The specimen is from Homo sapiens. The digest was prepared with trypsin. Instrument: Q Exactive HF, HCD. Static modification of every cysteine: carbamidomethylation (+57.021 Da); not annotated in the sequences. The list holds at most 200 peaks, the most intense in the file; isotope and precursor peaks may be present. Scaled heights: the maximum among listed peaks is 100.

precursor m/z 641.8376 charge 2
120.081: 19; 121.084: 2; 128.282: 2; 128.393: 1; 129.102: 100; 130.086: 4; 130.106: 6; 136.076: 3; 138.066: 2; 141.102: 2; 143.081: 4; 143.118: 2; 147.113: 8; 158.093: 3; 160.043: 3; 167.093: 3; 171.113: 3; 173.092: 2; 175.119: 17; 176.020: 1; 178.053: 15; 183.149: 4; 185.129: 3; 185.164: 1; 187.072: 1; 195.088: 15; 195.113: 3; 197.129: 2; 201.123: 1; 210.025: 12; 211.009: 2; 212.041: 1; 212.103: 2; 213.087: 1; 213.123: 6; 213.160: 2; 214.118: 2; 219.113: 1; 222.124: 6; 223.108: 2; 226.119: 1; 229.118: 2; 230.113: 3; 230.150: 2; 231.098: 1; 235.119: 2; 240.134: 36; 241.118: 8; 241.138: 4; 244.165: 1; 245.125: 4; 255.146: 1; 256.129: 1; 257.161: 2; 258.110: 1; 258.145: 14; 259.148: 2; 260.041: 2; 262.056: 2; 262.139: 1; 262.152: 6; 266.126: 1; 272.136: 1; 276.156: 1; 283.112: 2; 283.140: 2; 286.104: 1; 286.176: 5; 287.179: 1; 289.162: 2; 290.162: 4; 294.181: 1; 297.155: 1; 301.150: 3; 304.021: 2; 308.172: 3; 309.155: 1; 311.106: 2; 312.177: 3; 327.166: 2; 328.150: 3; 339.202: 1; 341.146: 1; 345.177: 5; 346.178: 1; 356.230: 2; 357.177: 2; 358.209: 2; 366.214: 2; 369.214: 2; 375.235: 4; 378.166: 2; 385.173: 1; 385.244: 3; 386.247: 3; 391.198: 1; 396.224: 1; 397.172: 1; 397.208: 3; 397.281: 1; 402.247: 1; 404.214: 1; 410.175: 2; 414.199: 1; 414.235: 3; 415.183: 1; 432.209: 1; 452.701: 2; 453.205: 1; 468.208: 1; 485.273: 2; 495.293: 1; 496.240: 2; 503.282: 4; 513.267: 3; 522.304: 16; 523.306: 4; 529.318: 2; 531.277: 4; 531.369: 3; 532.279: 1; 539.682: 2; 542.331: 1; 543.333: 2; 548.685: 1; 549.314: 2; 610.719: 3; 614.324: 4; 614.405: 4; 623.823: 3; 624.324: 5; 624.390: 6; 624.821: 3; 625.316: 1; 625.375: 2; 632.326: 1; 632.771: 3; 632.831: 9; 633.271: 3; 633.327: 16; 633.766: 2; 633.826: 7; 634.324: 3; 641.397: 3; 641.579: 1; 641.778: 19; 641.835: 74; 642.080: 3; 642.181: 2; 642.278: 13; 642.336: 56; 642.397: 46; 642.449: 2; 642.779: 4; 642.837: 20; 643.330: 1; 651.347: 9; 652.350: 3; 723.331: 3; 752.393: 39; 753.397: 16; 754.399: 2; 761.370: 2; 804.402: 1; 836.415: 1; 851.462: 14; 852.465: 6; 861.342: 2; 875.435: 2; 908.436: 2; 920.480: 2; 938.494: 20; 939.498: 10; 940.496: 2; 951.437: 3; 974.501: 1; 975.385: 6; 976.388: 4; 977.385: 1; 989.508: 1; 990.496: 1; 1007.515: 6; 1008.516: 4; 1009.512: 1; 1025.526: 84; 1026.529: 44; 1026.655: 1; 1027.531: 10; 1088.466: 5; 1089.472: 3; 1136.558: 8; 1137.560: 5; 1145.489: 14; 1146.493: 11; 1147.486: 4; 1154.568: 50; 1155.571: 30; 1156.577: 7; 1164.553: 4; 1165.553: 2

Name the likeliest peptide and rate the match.
KESSVTEFISR - confident, 99%

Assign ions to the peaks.
120.081  imm(F)
121.084  imm(F) isotope
158.093  y1-NH3
175.119  y1
201.123  internal VT
213.087  internal TE-H2O
230.150  a2
231.098  internal TE
240.134  b2-H2O
241.118  b2-NH3
241.138  b2-H2O isotope
245.125  y2-NH3
258.145  b2
259.148  b2 isotope
262.152  y2
327.166  b3-H2O
328.150  b3-NH3
345.177  b3
346.178  b3 isotope
358.209  y3-NH3
375.235  y3
378.166  internal TEF
404.214  a4
414.199  b4-H2O
415.183  b4-NH3
432.209  b4
503.282  a5
513.267  y9++
522.304  y4
523.306  y4 isotope
531.277  b5
532.279  b5 isotope
632.326  b6
632.831  prec-H2O++
633.327  prec-NH3++
633.826  prec-NH3++ isotope
634.324  prec-NH3++ 2nd isotope
641.835  prec++
651.347  y5
652.350  y5 isotope
752.393  y6
753.397  y6 isotope
754.399  y6 2nd isotope
761.370  b7
851.462  y7
852.465  y7 isotope
908.436  b8
920.480  y8-H2O
938.494  y8
939.498  y8 isotope
940.496  y8 2nd isotope
1007.515  y9-H2O
1008.516  y9-H2O isotope
1009.512  y9-H2O 2nd isotope
1025.526  y9
1026.529  y9 isotope
1027.531  y9 2nd isotope
1136.558  y10-H2O
1137.560  y10-H2O isotope
1154.568  y10
1155.571  y10 isotope
1156.577  y10 2nd isotope

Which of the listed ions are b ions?
b2, b3, b4, b5, b6, b7 and b8.

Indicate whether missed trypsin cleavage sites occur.
1 (after K1).

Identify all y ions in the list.
y1, y2, y3, y4, y5, y6, y7, y8, y9 and y10.